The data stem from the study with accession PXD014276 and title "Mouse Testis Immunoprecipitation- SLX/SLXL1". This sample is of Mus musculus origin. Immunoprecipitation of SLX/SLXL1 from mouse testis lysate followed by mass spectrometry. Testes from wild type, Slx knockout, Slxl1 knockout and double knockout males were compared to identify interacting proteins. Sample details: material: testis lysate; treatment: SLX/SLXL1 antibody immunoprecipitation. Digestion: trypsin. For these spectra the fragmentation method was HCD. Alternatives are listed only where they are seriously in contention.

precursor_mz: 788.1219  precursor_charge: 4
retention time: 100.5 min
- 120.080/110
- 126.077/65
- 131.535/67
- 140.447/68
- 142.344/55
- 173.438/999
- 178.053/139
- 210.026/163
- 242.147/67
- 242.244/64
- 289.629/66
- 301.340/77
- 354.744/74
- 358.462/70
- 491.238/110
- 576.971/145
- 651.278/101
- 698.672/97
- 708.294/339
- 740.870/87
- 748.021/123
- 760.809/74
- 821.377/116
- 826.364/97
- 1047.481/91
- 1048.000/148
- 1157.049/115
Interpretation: QLEGTEC[Carbamidomethyl]PLHVVHPPTGEEFALGC[Carbamidomethyl]GVC[Carbamidomethyl]R
Certainty: 60%
Observed mass: 3148.458 Da
Annotation: 708.294 is y6, 821.377 is y7, 491.238 is y4, 120.080 is Imm-F, 651.278 is y5, 1047.481 is b19-NH3++, 242.147 is b2